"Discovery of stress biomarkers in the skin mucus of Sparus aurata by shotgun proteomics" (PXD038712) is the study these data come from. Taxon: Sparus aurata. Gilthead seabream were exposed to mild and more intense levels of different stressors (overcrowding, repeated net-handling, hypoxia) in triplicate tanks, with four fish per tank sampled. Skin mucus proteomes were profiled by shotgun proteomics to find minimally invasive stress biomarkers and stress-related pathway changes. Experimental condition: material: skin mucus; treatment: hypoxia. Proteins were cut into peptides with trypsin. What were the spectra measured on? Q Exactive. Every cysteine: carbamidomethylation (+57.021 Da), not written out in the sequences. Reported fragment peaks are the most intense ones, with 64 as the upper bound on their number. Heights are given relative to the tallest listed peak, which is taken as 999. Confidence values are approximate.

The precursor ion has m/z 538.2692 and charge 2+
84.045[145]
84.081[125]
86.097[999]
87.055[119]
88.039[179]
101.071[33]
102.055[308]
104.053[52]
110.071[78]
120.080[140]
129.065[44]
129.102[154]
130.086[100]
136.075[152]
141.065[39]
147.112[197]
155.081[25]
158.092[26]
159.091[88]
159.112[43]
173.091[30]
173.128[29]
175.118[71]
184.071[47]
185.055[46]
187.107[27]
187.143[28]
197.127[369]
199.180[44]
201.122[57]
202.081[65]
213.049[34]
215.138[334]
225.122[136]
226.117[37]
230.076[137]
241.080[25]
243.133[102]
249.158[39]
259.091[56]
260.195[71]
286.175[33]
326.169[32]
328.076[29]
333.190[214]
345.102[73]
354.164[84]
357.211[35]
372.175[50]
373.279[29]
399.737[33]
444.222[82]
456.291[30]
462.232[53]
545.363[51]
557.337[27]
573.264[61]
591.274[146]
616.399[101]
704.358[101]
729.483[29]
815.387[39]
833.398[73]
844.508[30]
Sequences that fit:
1. ELEIEEWK (99%)
Elemental formula: C49H74N10O17 | Calculated monoisotopic mass: 1074.5233 Da | Explained intensity: 59% | Backbone bonds with an ion: 6 of 7 | Neutral mass: 1074.524 Da | Residues the ladder does not order: E1-L2
Peak assignments:
ion	m/z
immonium E-H2O	84.045
immonium K-NH3	84.081
immonium L/I	86.097
a(1)	102.055
y(1)-H2O	129.102
y(1)-NH3	130.086
y(1)	147.112
immonium W	159.091
a(2)	215.138
b(2)-H2O	225.122
internal-EE-H2O	241.080
b(2)	243.133
internal-EE	259.091
y(2)	333.190
b(3)-H2O	354.164
b(3)	372.175
y(3)-H2O	444.222
y(3)	462.232
y(4)-H2O	573.264
y(4)	591.274
y(5)	704.358
y(6)-H2O	815.387
y(6)	833.398
Likely interfering peptide: NDDLATAILK, 2+, precursor 537.30. Ions: b(2) 230.076, y(2) 260.195, b(3) 345.102, y(3) 373.279, y(5) 545.363, y(6) 616.399, y(7) 729.483, y(8) 844.508